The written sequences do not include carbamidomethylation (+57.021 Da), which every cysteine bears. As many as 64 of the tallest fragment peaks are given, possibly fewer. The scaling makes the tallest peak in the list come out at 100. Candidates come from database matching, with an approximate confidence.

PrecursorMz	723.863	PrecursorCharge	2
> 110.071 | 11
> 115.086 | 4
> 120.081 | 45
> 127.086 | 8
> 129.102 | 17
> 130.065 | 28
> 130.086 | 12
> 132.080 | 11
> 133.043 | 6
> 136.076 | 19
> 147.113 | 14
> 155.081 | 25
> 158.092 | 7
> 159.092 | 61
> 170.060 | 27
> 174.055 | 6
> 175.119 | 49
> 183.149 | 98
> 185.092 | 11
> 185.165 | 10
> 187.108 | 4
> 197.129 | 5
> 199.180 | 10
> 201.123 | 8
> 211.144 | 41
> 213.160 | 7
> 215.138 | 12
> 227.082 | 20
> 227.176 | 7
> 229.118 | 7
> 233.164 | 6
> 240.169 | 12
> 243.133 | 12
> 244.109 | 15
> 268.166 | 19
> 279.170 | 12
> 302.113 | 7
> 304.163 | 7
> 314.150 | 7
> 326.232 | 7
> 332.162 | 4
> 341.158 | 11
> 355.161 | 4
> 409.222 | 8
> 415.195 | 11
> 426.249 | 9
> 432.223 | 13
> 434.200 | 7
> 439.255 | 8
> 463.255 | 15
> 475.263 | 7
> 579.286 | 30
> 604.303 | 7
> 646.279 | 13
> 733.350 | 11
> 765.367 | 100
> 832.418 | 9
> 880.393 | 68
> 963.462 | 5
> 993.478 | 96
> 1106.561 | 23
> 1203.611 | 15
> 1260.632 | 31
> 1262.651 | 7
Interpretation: WGPIIDWFQER
ID confidence: 99%
Modifications: none; Chemical formula: C70H95N17O17; Calculated mass: 1445.7092 Da; Bonds covered: 10 of 10; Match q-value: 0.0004; From protein: ATP synthase mitochondrial F1 complex assembly factor 2 (LOC118273053, A0A9R0D9W9); Location: 150-160; Organism: Spodoptera frugiperda; Order not shown by the fragments: none
Labelled peaks:
- 765.367: y5+
- 183.149: PI-CO internal
- 993.478: y7+
- 880.393: y6+
- 159.092: imm(W)
- 175.119: y1+
- 120.081: imm(F)
- 211.144: PI internal
- 1260.632: y10+
- 579.286: y4+
- 155.081: GP internal
- 1106.561: y8+
- 268.166: GPI internal
- 1203.611: y9+
- 244.109: b2+
- 432.223: y3+
- 341.158: b3+
- 415.195: y3-NH3+
- 199.180: II-CO internal
- 127.086: GP-CO internal
- 439.255: PIID internal
- 201.123: ID-CO internal
- 158.092: y1-NH3+
- 227.176: II internal
- 304.163: y2+
- 302.113: DW internal
- 229.118: ID internal

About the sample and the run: The study covers Spodoptera frugiperda and Trichoplusia ni. Recorded for this sample: strain: Sf21; material: cells; extract: tryptic peptides, high pH reversed-phase prefractionated; method: MaxQuant Andromeda peak list, HCD FTMS. Proteolysis: trypsin. Charge deconvolution was applied to those fragments whose charge was readable.